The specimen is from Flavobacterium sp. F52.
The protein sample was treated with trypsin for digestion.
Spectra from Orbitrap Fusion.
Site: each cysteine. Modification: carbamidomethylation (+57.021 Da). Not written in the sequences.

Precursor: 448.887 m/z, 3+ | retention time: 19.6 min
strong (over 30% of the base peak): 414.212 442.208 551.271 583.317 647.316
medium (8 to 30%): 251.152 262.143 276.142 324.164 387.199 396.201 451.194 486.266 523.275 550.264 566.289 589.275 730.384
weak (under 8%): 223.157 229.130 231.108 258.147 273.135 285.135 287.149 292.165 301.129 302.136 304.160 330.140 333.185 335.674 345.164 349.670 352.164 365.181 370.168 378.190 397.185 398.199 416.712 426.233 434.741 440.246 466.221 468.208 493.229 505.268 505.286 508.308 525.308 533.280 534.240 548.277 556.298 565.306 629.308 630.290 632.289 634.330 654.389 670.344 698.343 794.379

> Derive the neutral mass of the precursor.
With 1.00728 as the proton mass, (m/z − 1.00728) × 3 = 1343.639 Da.

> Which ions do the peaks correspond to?
304.16 = y2, 451.19 = y3, 550.26 = y4, 647.32 = y5, 324.16 = y5^2, 794.38 = y6, 466.22 = y7^2, 251.15 = b2, 414.21 = b3, 551.27 = b4, 276.14 = b4^2, 698.34 = b5, 349.67 = b5^2, 398.20 = b6^2, 387.20 = y3-64, 486.27 = y4-64, 583.32 = y5-64, 629.31 = y5-18, 630.29 = y5-17, 292.17 = y5-64^2, 730.38 = y6-64, 396.20 = b3-18, 223.16 = a2, 523.28 = a4, 670.34 = a5, 273.14 = int YH-28, 285.14 = int HF, 301.13 = int YH

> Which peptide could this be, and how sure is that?
- HLYHFPVM[+15.9949]ER - 99%

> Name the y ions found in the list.
y2, y3, y4, y5, y6 and y7.